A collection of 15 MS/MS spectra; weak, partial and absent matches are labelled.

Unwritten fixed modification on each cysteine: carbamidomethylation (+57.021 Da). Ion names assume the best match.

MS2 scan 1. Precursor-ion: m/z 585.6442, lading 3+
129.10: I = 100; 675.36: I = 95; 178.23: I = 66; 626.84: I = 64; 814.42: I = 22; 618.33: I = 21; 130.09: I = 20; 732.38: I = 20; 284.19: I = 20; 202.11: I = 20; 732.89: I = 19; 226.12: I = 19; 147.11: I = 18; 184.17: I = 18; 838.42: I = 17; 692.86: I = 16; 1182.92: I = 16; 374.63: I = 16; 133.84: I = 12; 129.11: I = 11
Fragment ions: y1-18 = 129.10, y1-17 = 130.09, y1 = 147.11, y11-17^2 = 618.33, y11^2 = 626.84, y12^2 = 675.36, y13^2 = 732.38
Assignment: KYNPPPDRPTTNLNK
Estimated probability: 0.90
Error: -0.2 ppm | Bonds covered: 4 of 14 | Order taken from the database: K1-Y2, P5-N14

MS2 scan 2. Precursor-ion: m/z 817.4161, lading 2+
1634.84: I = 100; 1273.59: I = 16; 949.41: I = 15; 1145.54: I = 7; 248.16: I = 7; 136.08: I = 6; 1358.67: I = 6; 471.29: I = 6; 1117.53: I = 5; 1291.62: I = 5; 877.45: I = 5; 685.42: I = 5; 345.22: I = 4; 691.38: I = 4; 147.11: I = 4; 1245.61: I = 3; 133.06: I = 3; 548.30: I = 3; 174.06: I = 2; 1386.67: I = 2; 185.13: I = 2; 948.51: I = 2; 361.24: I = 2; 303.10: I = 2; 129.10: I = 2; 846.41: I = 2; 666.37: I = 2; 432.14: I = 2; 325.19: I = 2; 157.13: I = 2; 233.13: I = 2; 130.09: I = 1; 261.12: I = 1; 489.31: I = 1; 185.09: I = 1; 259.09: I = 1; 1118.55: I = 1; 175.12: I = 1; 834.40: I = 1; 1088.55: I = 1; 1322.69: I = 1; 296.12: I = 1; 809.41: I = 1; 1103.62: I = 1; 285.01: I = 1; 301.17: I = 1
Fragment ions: y1-18 = 129.10, y1-17 = 130.09, y1 = 147.11, b1 = 174.06, y2 = 248.16, b2 = 303.10, internal-PVQ = 325.19, y3 = 361.24, b3 = 432.14, y4-18 = 471.29, y4 = 489.31, y11^2 = 666.37, y6 = 685.42, b7 = 949.41, y9 = 1103.62, a9 = 1117.53, b9 = 1145.54, b10 = 1273.59, a11 = 1358.67, b11 = 1386.67
Assignment: (+42.01)-MEEVFRDPVQLTK
Estimated probability: 0.99
Error: -0.3 ppm | Bonds covered: 9 of 12 | Taxon: Trichoplusia ni | Order taken from the database: F5-D7, P8-V9

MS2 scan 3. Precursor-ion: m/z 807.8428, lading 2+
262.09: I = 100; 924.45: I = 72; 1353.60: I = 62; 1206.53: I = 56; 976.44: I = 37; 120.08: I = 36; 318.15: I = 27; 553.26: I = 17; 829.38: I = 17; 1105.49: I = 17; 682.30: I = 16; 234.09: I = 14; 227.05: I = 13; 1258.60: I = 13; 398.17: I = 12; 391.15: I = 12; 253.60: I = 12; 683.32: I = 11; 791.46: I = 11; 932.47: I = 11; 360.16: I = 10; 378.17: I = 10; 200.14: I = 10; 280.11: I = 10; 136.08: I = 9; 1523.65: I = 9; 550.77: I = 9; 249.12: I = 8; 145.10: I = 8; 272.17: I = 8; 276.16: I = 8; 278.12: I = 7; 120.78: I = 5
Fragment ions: imm F = 120.08, imm Y = 136.08, a2 = 234.09, internal-FT = 249.12, b2 = 262.09, y2 = 276.16, internal-NY = 278.12, y4 = 553.26, y5 = 682.30, y6 = 829.38, y7 = 976.44, y8 = 1105.49, y9 = 1206.53, y10 = 1353.60
Assignment: TCFTEFFENYEK
Estimated probability: 0.99
Error: +0.1 ppm | Bonds covered: 8 of 11 | Taxon: Trichoplusia ni | Order taken from the database: T1-C2, N9-Y10, E11-K12

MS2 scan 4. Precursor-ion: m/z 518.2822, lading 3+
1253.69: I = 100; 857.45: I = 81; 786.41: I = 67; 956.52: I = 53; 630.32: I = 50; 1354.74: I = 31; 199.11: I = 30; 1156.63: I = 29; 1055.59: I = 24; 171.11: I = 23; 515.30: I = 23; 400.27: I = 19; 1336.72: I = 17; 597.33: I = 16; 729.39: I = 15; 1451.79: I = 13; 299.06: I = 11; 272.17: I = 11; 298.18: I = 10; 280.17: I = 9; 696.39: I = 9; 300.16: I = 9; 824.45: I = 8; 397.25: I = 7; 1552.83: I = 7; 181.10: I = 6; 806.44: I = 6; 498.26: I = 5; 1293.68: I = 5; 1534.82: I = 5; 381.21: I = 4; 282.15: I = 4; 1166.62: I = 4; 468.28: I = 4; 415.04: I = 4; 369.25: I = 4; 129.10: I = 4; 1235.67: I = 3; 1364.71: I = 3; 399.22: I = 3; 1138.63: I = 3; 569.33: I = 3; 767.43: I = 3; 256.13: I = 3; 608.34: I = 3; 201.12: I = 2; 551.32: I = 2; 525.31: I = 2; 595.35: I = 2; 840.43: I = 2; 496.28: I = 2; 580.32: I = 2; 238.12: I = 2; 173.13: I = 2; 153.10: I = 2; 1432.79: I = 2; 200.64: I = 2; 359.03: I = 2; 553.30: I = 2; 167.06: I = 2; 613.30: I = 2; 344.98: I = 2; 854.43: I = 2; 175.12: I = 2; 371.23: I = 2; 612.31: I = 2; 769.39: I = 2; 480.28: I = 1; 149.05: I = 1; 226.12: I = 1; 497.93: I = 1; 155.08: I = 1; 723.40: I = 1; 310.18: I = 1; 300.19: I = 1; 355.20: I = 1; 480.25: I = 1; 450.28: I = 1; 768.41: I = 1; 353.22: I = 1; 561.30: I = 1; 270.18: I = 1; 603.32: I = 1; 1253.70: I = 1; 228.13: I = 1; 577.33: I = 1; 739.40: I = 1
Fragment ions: a2 = 171.11, internal-TV-28 = 173.13, y1 = 175.12, b2-18 = 181.10, b2 = 199.11, y3^2 = 200.64, internal-TV = 201.12, internal-VAG = 228.13, internal-VVA = 270.18, y2 = 272.17, internal-PTV-18 = 280.17, b3-18 = 282.15, internal-PTV = 298.18, b3 = 300.16, internal-TVV = 300.19, internal-TVVA = 371.23, internal-PTVV = 397.25, internal-TPTV = 399.22, y3 = 400.27, internal-PTVVA = 468.28, b5-18 = 480.25, internal-PTPTV = 496.28, b5 = 498.26, y4 = 515.30, internal-PTVVAG = 525.31, a6 = 569.33, b6 = 597.33, y5-18 = 612.31, y5-17 = 613.30, y5 = 630.32, b7 = 696.39, y6 = 729.39, b8 = 767.43, y7-18 = 768.41, y7-17 = 769.39, y7 = 786.41, b9-18 = 806.44, b9 = 824.45, y8-17 = 840.43, y8 = 857.45, y9 = 956.52, y10 = 1055.59, y11-18 = 1138.63, y11 = 1156.63, y12-18 = 1235.67, y12 = 1253.69, y13-18 = 1336.72, y13 = 1354.74, y14 = 1451.79, precursor = 1552.83
Assignment: TPTPTVVAGVDDKPR
Estimated probability: 0.99
Error: -0.6 ppm | Bonds covered: 14 of 14 | Taxon: Trichoplusia ni | Order taken from the database: none

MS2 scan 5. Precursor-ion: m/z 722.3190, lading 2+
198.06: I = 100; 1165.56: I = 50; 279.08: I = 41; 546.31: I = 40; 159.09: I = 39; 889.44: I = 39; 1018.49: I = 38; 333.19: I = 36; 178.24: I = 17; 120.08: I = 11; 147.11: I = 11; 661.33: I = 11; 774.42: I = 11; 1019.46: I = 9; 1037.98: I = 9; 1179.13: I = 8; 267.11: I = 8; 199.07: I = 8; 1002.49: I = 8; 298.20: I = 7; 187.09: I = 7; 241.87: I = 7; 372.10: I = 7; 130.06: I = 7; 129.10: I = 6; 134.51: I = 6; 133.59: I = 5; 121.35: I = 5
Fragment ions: imm F = 120.08, y1-18 = 129.10, y1 = 147.11, imm W = 159.09, b2 = 279.08, y2 = 333.19, y5 = 546.31, y6 = 661.33, y7 = 774.42, y8 = 889.44, y9 = 1018.49, y10 = 1165.56
Assignment: M(+15.99)MFEDIDGGVWK
Estimated probability: 0.50
Could also be: MM(+15.99)FEDIDGGVWK - 0.50
The fragments leave the site open.
Taxon: Trichoplusia ni

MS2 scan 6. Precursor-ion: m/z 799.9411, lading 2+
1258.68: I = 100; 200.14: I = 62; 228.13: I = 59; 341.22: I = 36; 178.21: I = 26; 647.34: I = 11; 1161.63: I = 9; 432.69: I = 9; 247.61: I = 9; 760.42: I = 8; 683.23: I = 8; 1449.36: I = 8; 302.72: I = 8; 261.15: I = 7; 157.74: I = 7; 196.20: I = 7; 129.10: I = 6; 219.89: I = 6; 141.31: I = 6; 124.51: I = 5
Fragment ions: y1-18 = 129.10, a2 = 200.14, b2 = 228.13, y2 = 261.15, b3 = 341.22, y6 = 647.34, y7 = 760.42, y11 = 1161.63, y12 = 1258.68
Assignment: NLIPSSNLLSGLENK
Estimated probability: 0.90
Error: +0.1 ppm | Bonds covered: 6 of 14 | Taxon: Trichoplusia ni | Order taken from the database: N1-L2, S5-L8, S10-E13, N14-K15

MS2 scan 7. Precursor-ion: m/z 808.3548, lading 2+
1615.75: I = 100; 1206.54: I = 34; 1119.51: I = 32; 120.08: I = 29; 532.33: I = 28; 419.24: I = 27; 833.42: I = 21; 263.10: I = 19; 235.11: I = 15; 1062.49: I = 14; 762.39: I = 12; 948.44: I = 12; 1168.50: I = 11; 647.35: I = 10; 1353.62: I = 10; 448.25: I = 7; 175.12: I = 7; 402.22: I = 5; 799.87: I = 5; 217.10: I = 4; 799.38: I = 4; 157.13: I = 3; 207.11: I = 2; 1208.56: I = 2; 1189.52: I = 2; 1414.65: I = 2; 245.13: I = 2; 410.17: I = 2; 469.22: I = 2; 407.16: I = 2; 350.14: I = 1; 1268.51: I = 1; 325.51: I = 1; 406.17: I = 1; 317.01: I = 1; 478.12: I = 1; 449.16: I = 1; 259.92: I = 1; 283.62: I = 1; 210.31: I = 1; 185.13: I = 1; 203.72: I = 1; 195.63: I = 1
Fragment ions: imm F = 120.08, y1 = 175.12, a2 = 235.11, internal-PF = 245.13, b2 = 263.10, internal-DFS = 350.14, y3-17 = 402.22, internal-FSGN = 406.17, internal-DFSG = 407.16, b3 = 410.17, y3 = 419.24, y4 = 532.33, y5 = 647.35, y6 = 762.39, y7 = 833.42, y8 = 948.44, y9 = 1062.49, y10 = 1119.51, y11-17 = 1189.52, y11 = 1206.54, y12 = 1353.62
Assignment: FDFSGNDADDLPFR
Estimated probability: 0.99
Error: -0.0 ppm | Bonds covered: 11 of 13 | Order taken from the database: F1-D2, P12-F13

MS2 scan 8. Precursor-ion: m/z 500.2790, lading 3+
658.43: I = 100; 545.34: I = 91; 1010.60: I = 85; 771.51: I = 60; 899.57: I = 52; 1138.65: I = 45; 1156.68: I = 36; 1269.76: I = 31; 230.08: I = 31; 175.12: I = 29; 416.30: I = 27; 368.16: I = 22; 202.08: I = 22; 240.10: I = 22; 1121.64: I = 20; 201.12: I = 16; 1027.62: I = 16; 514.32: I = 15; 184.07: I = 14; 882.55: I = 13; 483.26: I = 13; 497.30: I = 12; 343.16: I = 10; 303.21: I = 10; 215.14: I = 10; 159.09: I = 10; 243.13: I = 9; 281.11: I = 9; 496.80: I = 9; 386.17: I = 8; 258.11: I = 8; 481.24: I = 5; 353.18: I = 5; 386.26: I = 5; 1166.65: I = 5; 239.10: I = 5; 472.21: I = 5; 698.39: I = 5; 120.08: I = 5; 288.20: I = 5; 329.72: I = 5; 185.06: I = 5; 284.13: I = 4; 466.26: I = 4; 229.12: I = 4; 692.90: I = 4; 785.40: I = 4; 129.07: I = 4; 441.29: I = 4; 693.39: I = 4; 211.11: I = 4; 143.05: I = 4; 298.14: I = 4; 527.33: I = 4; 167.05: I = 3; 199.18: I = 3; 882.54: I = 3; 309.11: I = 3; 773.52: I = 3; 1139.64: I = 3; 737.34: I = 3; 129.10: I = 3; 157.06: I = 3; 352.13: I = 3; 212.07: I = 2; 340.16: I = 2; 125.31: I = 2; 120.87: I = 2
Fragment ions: y1 = 175.12, internal-DL-28 = 201.12, a2 = 202.08, b2-18 = 212.07, internal-LE-28 = 215.14, internal-DL = 229.12, b2 = 230.08, internal-EQ-18 = 240.10, internal-LE = 243.13, internal-EQ = 258.11, y2 = 303.21, y5^2 = 329.72, b3 = 343.16, internal-EQQ-18 = 368.16, internal-EQQ = 386.17, y6^2 = 386.26, y3 = 416.30, y7-18^2 = 441.29, b4 = 472.21, y8^2 = 514.32, y4-18 = 527.33, y4 = 545.34, y5 = 658.43, y11^2 = 692.90, y6 = 771.51, y7-17 = 882.54, y7 = 899.57, y8-17 = 1010.60, y8 = 1027.62, y9-18 = 1138.65, y9-17 = 1139.64, y9 = 1156.68, y10 = 1269.76
Assignment: NDLEQQLIELKR
Estimated probability: 0.99
Error: +0.0 ppm | Bonds covered: 11 of 11 | Order taken from the database: none

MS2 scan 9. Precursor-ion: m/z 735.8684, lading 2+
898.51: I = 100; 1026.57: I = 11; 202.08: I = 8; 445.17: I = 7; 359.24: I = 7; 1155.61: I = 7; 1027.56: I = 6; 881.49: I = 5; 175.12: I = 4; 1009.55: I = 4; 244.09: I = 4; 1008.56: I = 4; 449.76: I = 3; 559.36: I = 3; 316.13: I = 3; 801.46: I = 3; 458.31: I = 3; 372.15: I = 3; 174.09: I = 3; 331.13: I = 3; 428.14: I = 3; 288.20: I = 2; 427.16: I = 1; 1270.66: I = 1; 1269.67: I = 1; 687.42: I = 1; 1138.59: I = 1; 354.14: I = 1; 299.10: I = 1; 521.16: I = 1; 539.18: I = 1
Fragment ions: a2 = 174.09, y1 = 175.12, b2 = 202.08, internal-NE = 244.09, y2 = 288.20, b3-17 = 299.10, b3 = 316.13, internal-SNE = 331.13, internal-NEQ-18 = 354.14, y3 = 359.24, internal-NEQ = 372.15, b4-18 = 427.16, b4-17 = 428.14, b4 = 445.17, y8^2 = 449.76, y4 = 458.31, y5 = 559.36, y6 = 687.42, y7 = 801.46, y8-17 = 881.49, y8 = 898.51, y9-18 = 1008.56, y9-17 = 1009.55, y9 = 1026.57, y10-17 = 1138.59, y10 = 1155.61
Assignment: NSNEQPNQTVALR
Estimated probability: 0.99
Error: -0.0 ppm | Bonds covered: 11 of 12 | Taxon: Trichoplusia ni | Order taken from the database: N1-S2

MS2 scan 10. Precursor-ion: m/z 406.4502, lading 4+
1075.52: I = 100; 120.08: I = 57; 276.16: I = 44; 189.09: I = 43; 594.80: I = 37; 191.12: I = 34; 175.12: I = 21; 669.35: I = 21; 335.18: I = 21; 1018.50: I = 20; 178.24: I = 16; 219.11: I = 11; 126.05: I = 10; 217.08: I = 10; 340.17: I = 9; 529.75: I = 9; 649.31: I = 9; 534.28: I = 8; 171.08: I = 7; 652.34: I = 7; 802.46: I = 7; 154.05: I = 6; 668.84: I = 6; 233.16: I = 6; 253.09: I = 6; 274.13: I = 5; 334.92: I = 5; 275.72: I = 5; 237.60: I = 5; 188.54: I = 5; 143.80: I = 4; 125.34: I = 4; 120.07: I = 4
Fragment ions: imm F = 120.08, y1 = 175.12, a2 = 189.09, internal-AF-28 = 191.12, b2 = 217.08, internal-AF = 219.11, internal-HD = 253.09, y5^2 = 335.18, y8^3 = 340.17, y9-17^2 = 529.75, y10^2 = 594.80, y5 = 669.35, y8 = 1018.50, y9 = 1075.52
Assignment: SEAFLGPHDHSNRR
Estimated probability: 0.90
Error: +0.5 ppm | Bonds covered: 6 of 13 | Order taken from the database: S1-E2, A3-F4, P7-D9, H10-R13

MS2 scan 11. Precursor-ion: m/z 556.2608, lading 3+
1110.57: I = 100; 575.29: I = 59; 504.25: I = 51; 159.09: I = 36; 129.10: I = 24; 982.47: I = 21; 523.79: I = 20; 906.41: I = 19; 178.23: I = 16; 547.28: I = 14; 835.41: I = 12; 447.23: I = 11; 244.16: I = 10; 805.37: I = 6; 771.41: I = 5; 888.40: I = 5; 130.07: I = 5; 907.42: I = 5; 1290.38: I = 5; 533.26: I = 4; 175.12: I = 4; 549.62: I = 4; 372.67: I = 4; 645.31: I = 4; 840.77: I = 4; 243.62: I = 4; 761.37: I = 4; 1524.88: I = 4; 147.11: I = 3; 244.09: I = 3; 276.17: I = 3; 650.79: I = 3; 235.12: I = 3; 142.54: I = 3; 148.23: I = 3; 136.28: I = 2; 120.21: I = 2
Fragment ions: imm W = 159.09, y1 = 175.12, internal-PH = 235.12, y6-18^2 = 243.62, b2 = 244.09, y8-17^2 = 372.67, y5 = 447.23, y6 = 504.25, y7 = 575.29, y8 = 761.37, b9-18 = 888.40, b9 = 906.41
Assignment: NEPHVGGNTWAGGTGGR
Estimated probability: 0.90
Error: -0.1 ppm | Bonds covered: 6 of 16 | Order taken from the database: N1-E2, P3-T9, G13-G16

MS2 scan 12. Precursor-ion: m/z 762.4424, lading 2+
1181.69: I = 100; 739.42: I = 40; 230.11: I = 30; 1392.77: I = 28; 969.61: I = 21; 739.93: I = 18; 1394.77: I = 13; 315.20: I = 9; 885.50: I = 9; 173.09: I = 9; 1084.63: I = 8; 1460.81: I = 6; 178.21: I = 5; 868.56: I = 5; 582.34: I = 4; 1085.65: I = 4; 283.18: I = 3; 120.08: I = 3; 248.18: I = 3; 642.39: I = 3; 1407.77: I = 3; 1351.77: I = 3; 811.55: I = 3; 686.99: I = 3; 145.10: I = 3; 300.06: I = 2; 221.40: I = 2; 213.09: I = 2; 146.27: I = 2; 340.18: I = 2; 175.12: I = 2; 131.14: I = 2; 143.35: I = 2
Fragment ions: a2 = 145.10, b2 = 173.09, y1 = 175.12, internal-PD = 213.09, b3 = 230.11, y11-18^2 = 582.34, y7 = 811.55, y8 = 868.56, y9 = 969.61, y10 = 1084.63, y11 = 1181.69
Assignment: TAGLPDTGPLSLILR
Estimated probability: 0.99
Error: -1.1 ppm | Bonds covered: 8 of 14 | Order taken from the database: T1-A2, P9-L14

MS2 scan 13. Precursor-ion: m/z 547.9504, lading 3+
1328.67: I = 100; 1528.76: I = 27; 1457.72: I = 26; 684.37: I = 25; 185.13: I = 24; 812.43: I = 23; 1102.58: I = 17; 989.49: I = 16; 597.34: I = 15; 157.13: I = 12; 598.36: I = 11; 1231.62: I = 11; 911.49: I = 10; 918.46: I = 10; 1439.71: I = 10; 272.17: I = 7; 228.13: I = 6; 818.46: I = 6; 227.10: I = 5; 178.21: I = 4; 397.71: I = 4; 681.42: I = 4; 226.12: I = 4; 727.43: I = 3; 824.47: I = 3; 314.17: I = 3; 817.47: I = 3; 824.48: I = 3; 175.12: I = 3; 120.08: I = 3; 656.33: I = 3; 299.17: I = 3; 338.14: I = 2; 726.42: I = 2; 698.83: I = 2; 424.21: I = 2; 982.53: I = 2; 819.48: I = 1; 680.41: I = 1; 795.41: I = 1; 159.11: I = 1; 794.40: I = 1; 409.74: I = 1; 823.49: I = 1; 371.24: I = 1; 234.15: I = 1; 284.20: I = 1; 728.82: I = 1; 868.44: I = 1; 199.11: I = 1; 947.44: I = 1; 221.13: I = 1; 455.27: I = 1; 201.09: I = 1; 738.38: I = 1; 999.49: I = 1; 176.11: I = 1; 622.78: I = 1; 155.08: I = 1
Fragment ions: a2 = 157.13, y1 = 175.12, b2 = 185.13, internal-EP-28 = 199.11, internal-AE = 201.09, internal-EP = 227.10, y2 = 272.17, b3 = 314.17, y7^2 = 424.21, y12-17^2 = 656.33, y8 = 918.46, y9 = 989.49, y10 = 1102.58, y11 = 1231.62, y12 = 1328.67, y13-18 = 1439.71, y13 = 1457.72, y14 = 1528.76
Assignment: LAEPELAAATCSRPR
Estimated probability: 0.99
Error: -0.7 ppm | Bonds covered: 10 of 14 | Taxon: Trichoplusia ni | Order taken from the database: A9-R13

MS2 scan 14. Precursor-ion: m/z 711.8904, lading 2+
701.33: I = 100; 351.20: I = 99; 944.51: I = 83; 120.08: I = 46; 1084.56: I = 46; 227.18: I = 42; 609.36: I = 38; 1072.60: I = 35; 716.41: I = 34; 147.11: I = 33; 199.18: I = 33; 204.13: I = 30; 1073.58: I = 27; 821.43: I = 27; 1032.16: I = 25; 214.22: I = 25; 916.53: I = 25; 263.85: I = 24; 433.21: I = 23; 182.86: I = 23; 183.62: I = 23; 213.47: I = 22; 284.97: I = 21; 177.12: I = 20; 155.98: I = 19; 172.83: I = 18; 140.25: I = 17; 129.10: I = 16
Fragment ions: imm F = 120.08, y1-18 = 129.10, y1 = 147.11, internal-LL-28 = 199.18, y2 = 204.13, internal-LL = 227.18, y3 = 351.20, b6-17 = 701.33, a8 = 916.53, b8 = 944.51
Assignment: RSPTEFLLQFGK
Estimated probability: 0.90
Error: -0.3 ppm | Bonds covered: 4 of 11 | Taxon: Trichoplusia ni | Order taken from the database: R1-L8

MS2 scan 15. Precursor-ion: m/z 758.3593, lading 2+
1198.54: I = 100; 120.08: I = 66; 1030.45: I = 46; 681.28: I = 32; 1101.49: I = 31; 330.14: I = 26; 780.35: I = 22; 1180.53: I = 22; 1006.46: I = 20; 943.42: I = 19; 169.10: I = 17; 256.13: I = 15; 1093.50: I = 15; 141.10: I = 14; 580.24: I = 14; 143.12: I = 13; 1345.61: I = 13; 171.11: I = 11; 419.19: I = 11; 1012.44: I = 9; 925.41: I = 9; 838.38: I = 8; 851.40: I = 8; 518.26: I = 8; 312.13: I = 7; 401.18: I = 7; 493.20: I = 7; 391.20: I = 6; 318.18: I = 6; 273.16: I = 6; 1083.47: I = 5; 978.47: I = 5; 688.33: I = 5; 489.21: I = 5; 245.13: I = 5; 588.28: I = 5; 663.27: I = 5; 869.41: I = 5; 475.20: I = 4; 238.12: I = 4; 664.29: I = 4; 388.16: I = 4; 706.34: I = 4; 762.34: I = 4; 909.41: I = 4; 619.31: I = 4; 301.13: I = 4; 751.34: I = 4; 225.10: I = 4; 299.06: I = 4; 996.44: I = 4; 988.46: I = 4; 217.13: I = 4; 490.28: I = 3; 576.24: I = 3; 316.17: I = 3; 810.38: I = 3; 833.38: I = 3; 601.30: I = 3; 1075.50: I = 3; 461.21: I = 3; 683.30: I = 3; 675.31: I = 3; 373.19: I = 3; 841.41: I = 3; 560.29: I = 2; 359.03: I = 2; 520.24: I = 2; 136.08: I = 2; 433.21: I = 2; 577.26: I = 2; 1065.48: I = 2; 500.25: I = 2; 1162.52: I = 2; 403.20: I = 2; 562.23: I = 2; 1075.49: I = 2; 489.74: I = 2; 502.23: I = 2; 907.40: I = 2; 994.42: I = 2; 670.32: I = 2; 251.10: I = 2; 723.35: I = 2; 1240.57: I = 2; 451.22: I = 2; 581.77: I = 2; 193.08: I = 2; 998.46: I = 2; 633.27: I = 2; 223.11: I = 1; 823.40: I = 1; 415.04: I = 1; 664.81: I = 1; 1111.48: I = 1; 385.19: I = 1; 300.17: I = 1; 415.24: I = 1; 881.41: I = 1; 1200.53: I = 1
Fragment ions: imm F = 120.08, imm Y = 136.08, internal-PA-28 = 141.10, a2 = 143.12, internal-PA = 169.10, b2 = 171.11, y2 = 193.08, internal-FP-28 = 217.13, internal-SY-28 = 223.11, internal-HS = 225.10, internal-PAS-18 = 238.12, internal-FP = 245.13, internal-SY = 251.10, internal-PAS = 256.13, b3-18 = 300.17, internal-YH = 301.13, y3-18 = 312.13, internal-FPA = 316.17, b3 = 318.18, y3 = 330.14, internal-SYH = 388.16, internal-FPAS = 403.20, internal-PASY = 419.19, internal-SYVT = 451.22, y4-18 = 475.20, internal-TSYH = 489.21, y4 = 493.20, internal-PASYV = 518.26, y5-18 = 562.23, y5 = 580.24, internal-PASYVT = 619.31, y6-18 = 663.27, y6 = 681.28, y7-18 = 762.34, y7 = 780.35, y8-18 = 925.41, y8 = 943.42, y9-18 = 1012.44, y9 = 1030.45, y10-18 = 1083.47, y10 = 1101.49, y11-18 = 1180.53, y11 = 1198.54, y12 = 1345.61
Assignment: GLFPASYVTSYHSS
Estimated probability: 0.99
Error: -0.1 ppm | Bonds covered: 11 of 13 | Taxon: Trichoplusia ni | Order taken from the database: G1-L2

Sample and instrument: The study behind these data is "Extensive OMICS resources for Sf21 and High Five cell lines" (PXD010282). Organisms in this study: Spodoptera frugiperda and Trichoplusia ni. For digestion, trypsin was used. Note that fragments of known charge are reported as if singly charged.